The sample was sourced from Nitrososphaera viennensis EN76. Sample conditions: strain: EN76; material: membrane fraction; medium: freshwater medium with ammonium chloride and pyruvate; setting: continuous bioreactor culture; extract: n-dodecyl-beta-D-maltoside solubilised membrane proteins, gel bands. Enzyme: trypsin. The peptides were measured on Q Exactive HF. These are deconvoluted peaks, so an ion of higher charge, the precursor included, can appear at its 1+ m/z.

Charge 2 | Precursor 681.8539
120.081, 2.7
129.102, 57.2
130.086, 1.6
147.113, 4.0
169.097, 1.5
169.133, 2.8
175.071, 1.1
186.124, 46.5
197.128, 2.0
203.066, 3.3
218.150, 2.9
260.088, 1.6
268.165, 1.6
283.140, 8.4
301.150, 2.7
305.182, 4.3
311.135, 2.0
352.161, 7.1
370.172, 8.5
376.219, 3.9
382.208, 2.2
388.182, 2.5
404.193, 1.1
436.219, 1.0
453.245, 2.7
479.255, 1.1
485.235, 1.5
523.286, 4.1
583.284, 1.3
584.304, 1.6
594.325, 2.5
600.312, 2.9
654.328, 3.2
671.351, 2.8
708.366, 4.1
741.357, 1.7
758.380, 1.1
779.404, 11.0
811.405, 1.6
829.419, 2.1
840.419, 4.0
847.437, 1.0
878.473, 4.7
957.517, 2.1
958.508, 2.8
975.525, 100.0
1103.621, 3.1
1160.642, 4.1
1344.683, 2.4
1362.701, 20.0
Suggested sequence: SDGKPVANAFASAK (0.99)
Mods: none | Elemental formula: C59H95N17O20 | Backbone bonds with an ion: 12 of 13 | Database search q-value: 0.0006 | Protein: Uncharacterized protein (NVIE_014340, A0A060HK50) | Taxon: Nitrososphaera viennensis | Observed mass: 1361.693 Da | Specificity: one end was not made by the enzyme
Explained peaks:
- 120.081: F immonium
- 129.102: y1-H2O
- 130.086: y1-NH3
- 147.113: y1
- 169.133: internal PV-CO
- 175.071: a2
- 186.124: internal GK
- 197.128: internal PV
- 203.066: b2
- 218.150: y2
- 260.088: b3
- 268.165: internal PVA
- 301.150: internal DGK
- 305.182: y3
- 370.172: b4-H2O
- 376.219: y4
- 382.208: internal PVAN
- 388.182: b4
- 404.193: internal ANAF
- 453.245: internal PVANA
- 485.235: b5
- 523.286: y5
- 584.304: b6
- 594.325: y6
- 600.312: internal PVANAF
- 708.366: y7
- 779.404: y8
- 840.419: b9
- 878.473: y9
- 957.517: y10-H2O
- 958.508: y10-NH3
- 975.525: y10
- 1103.621: y11
- 1160.642: y12
- 1362.701: prec